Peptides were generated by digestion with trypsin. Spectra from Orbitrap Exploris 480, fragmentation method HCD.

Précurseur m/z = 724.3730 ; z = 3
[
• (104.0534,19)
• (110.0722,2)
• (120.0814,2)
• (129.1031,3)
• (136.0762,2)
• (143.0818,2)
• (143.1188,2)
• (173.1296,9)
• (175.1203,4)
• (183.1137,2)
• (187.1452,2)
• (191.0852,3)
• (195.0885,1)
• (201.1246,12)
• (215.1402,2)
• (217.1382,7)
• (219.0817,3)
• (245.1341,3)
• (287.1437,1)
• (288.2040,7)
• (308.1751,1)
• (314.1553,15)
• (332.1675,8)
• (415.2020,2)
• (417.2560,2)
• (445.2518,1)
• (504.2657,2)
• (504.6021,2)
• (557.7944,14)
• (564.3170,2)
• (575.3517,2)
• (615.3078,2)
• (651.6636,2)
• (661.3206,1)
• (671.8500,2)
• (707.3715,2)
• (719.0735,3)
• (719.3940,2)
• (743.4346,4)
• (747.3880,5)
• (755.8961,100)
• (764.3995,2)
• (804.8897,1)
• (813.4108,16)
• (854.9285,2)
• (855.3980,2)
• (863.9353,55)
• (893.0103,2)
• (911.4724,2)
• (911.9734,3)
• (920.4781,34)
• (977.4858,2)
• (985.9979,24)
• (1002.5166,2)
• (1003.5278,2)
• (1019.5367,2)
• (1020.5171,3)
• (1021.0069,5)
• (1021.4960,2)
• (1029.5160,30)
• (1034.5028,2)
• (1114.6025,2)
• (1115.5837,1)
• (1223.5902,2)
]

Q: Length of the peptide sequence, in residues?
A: Its length is 19 residues.

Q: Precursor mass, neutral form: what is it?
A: Subtract 1.00728 from the m/z and multiply the result by 3: 2170.097 Da.

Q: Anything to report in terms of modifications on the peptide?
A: None.

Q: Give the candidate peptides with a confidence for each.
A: ISMLTDPALDAGRHEFELR - high, 99%

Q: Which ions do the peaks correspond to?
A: 104.0534 [M immonium], 110.0722 [H immonium], 120.0814 [F immonium], 173.1296 [a2], 175.1203 [y1], 183.1137 [b2-18], 187.1452 [int(LT-28)], 191.0852 [int(SM-28)], 201.1246 [b2], 215.1402 [int(LT)], 217.1382 [int(ML-28)], 219.0817 [int(SM)], 245.1341 [int(ML)], 288.2040 [y2], 314.1553 [b3-18], 332.1675 [b3], 417.2560 [a4], 445.2518 [b4], 557.7944 [y9(2+)], 564.3170 [y4], 615.3078 [y10(2+)], 661.3206 [b6], 671.8500 [y11(2+)], 707.3715 [y12(2+)], 747.3880 [y13-17(2+)], 755.8961 [y13(2+)], 804.8897 [y14-17(2+)], 813.4108 [y14(2+)], 854.9285 [y15-18(2+)], 863.9353 [y15(2+)], 911.4724 [y16-18(2+)], 911.9734 [y16-18(2+) 13C], 920.4781 [y16(2+)], 977.4858 [y17-17(2+)], 985.9979 [y17(2+)], 1020.5171 [y18-18(2+)], 1021.0069 [y18-17(2+)], 1029.5160 [y18(2+)]

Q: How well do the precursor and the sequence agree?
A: The theoretical value, m/z 724.3686, yields a relative error of +6.0 ppm.

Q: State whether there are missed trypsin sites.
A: The count is 1, after R13.